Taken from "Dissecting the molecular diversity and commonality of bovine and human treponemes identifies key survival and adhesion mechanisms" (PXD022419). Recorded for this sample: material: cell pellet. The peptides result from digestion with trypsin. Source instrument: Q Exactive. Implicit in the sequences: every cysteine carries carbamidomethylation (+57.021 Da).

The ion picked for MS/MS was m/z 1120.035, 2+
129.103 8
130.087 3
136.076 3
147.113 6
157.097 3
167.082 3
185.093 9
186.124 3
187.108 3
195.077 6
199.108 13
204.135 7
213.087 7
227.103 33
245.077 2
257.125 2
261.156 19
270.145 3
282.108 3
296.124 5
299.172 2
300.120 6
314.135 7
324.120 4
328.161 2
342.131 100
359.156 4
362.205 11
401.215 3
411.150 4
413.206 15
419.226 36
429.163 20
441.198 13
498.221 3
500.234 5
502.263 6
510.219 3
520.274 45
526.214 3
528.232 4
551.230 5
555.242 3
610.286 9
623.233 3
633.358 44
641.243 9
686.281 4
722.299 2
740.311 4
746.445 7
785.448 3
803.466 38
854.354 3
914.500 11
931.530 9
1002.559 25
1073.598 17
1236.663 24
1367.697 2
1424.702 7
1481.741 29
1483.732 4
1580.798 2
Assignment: ETSPEDVGGMYAAQGILTGTGGK
Certainty: very strong, 99%
Alternative assignments: none close
PTMs: none
Elemental formula: C94H151N25O36S
Intensity explained: 88%
Protein: Pyruvate, phosphate dikinase (ppdK, A0A0B7GVS2)
Position in protein: 447-469
Order taken from the database: E1-D6
Matched peaks:
y1-H2O 129.103
y1-NH3 130.087
imm(Y) 136.076
y1 147.113
VG internal 157.097
SP-H2O internal 167.082
SP internal 185.093
y2-H2O 186.124
y2-NH3 187.108
PE-CO internal 199.108
y2 204.135
b2-H2O 213.087
PE internal 227.103
ED internal 245.077
AQG internal 257.125
y3 261.156
SPE-H2O internal 296.124
QGI internal 299.172
b3-H2O 300.120
SPE internal 314.135
PED-H2O internal 324.120
AAQG internal 328.161
PED internal 342.131
y4 362.205
y5-H2O 401.215
y5 419.226
SPED internal 429.163
PEDV internal 441.198
PEDVG internal 498.221
y6-H2O 502.263
y6 520.274
b5-H2O 526.214
PEDVGG internal 555.242
y7 633.358
b6-H2O 641.243
b7-H2O 740.311
y8 746.445
y9-H2O 785.448
y9 803.466
b9-H2O 854.354
y10-NH3 914.500
y10 931.530
y11 1002.559
y12 1073.598
y13 1236.663
y14 1367.697
y16 1481.741
y17 1580.798